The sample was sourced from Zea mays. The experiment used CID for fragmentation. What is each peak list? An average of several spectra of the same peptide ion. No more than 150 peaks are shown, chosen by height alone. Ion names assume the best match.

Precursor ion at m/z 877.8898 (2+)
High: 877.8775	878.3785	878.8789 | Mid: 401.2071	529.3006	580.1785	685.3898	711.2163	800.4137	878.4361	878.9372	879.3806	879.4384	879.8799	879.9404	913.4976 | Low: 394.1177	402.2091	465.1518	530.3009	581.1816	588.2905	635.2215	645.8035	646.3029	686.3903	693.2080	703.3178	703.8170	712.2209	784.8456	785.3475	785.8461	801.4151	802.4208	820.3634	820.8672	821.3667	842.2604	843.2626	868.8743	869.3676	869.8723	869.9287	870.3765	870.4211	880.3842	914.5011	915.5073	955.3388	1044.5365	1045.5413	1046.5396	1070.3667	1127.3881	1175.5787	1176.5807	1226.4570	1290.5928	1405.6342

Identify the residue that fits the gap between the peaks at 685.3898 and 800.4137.
The spacing of 115.0239 matches aspartate (D), whose residue mass is 115.0269.

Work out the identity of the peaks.
int. YDD at 394.1177; y3 at 401.2071; y3 iso1 at 402.2091; b4 at 465.1518; y4 at 529.3006; y4 iso1 at 530.3009; b5 at 580.1785; b5 iso1 at 581.1816; y10++ at 588.2905; y11++ at 645.8035; y11++ iso1 at 646.3029; y6 at 685.3898; y6 iso1 at 686.3903; b6-H2O at 693.2080; y12++ at 703.3178; y12++ iso1 at 703.8170; b6 at 711.2163; b6 iso1 at 712.2209; y13++ at 784.8456; y13++ iso1 at 785.3475; y13++ iso2 at 785.8461; y7 at 800.4137; y7 iso1 at 801.4151; y7 iso2 at 802.4208; y14++ at 820.3634; y14++ iso1 at 820.8672; y14++ iso2 at 821.3667; b7 at 842.2604; b7 iso1 at 843.2626; parent-H2O++ at 868.8743; parent-NH3++ at 869.3676; parent-NH3++ iso1 at 869.8723; parent-NH3++ iso2 at 870.3765; parent++ at 877.8775; parent++ iso1 at 878.3785; parent++ iso2 at 878.8789; parent++ iso3 at 879.3806; y8 at 913.4976; y8 iso1 at 914.5011; y8 iso2 at 915.5073; b8 at 955.3388; y9 at 1044.5365; y9 iso1 at 1045.5413; y9 iso2 at 1046.5396; b9 at 1070.3667; b10 at 1127.3881; y10 at 1175.5787; y10 iso1 at 1176.5807; b11 at 1226.4570; y11 at 1290.5928; y12 at 1405.6342

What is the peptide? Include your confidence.
1) DAYDDMMLDGVKPER (confidence 0.99)

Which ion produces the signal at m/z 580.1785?
Assignment for m/z 580.1785: b5, i.e. the first 5 residues (DAYDD), charge 1+.

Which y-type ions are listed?
y3, y4, y6, y7, y8, y9, y10, y11, y12, y13 and y14.

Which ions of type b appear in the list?
b4, b5, b6, b7, b8, b9, b10 and b11.